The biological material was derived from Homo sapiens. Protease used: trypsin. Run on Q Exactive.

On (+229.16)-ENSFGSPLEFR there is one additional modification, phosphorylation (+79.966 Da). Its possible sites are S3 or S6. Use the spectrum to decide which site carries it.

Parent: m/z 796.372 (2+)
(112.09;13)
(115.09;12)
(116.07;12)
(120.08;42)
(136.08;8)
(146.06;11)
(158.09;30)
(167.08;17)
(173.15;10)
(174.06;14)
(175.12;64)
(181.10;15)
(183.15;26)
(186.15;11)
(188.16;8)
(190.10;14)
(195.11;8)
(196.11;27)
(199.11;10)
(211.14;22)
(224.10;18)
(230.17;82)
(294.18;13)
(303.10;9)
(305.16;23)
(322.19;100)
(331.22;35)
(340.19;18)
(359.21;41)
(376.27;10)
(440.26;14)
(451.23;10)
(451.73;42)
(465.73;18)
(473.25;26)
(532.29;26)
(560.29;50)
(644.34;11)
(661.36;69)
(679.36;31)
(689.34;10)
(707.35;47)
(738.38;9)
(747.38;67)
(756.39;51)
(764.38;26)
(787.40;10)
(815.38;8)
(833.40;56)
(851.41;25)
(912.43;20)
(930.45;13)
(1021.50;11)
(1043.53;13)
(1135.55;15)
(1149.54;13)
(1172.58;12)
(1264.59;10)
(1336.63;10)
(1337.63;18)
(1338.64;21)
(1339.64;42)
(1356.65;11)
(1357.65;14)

b3 at 560.29, b4 at 707.35 and b5 at 764.38 can be explained by S6 but not by S3. Modified at S6: (+229.16)-ENSFGS(+79.97)PLEFR.

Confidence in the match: 0.99
Peak labels: 112.09 -> imm. R-NH3 | 120.08 -> imm. F | 158.09 -> y1-NH3 | 175.12 -> y1 | 183.15 -> int PL-CO | 211.14 -> int PL | 230.17 -> tag ion | 305.16 -> y2-NH3 | 322.19 -> y2 | 331.22 -> a1 | 340.19 -> int PLE | 359.21 -> b1 | 451.23 -> y3 | 473.25 -> b2 | 532.29 -> a3 | 560.29 -> b3 | 644.34 -> y5-NH3 | 661.36 -> y5 | 679.36 -> a4 | 689.34 -> b4-H2O | 707.35 -> b4 | 747.38 -> precursor-H3PO4²⁺ | 764.38 -> b5 | 787.40 -> y7-H3PO4 | 833.40 -> b6-H3PO4 | 930.45 -> b7-H3PO4 | 1021.50 -> y9-H3PO4 | 1043.53 -> b8-H3PO4 | 1135.55 -> y10-H3PO4 | 1172.58 -> b9-H3PO4